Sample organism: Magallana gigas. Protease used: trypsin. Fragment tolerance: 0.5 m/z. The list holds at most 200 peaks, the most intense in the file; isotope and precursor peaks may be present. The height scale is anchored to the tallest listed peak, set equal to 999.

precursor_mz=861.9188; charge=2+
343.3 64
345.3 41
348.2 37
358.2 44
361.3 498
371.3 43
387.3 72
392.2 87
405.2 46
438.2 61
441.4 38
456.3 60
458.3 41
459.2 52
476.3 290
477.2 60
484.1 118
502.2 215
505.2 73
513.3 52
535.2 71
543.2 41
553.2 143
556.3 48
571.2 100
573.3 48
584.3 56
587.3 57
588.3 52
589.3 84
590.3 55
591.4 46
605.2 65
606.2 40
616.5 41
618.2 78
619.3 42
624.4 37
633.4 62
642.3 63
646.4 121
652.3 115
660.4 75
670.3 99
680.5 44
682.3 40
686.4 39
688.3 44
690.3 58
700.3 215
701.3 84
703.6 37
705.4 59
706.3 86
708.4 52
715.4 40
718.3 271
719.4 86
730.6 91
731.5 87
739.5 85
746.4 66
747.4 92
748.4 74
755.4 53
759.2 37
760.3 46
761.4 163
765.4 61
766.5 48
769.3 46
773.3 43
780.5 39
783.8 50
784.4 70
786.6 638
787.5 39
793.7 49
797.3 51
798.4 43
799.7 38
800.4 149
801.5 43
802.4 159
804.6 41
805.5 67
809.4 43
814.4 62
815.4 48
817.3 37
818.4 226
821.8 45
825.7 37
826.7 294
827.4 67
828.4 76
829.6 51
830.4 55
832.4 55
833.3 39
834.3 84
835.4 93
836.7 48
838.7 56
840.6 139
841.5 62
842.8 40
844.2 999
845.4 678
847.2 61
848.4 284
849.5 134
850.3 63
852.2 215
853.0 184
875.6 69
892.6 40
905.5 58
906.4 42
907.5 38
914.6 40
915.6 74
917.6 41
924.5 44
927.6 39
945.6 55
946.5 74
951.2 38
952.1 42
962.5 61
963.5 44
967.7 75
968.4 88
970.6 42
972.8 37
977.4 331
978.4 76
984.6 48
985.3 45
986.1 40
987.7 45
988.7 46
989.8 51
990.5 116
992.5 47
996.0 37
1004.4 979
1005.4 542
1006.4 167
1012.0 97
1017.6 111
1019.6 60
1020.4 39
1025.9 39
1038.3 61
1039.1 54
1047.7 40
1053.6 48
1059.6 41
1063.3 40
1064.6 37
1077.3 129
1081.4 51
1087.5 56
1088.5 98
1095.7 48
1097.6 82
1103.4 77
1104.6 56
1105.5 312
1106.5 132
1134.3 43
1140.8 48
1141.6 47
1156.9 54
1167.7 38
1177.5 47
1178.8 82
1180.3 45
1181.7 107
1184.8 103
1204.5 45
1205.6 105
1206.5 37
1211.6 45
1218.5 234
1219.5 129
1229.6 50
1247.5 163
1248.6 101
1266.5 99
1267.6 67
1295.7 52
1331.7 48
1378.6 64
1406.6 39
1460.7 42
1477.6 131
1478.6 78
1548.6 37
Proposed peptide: FDEILQESDGIMVAR
Posterior probability: 99%
Modified residues: none; Chemical formula: C74H119N19O26S; Theoretical neutral mass: 1721.8294 Da; Mass error: -3.7 ppm; Share of listed intensity explained: 22%; Bonds covered: 12 of 14; Order not shown by the fragments: F1-E3
Explained peaks: 977.4: y9, 1105.5: y10, 476.3: y4, 848.4: y8, 718.3: a6, 1218.5: y11, 1247.5: b11, 761.4: y7, 553.2: y10++, 849.5: y8 M+1, 1106.5: y10 M+1, 1477.6: b13, 1077.3: b9, 1219.5: y11 M+1, 646.4: y6, 1248.6: b11 M+1, 571.2: y5-H2O, 1088.5: y10-NH3, 392.2: b3, 589.3: y5, 1478.6: b13 M+1, 618.2: b5, 978.4: y9 M+1, 505.2: b4, 1378.6: b12, 962.5: b8, 1087.5: y10-H2O, 459.2: y4-NH3, 1331.7: y12, 963.5: b8 M+1, 1548.6: b14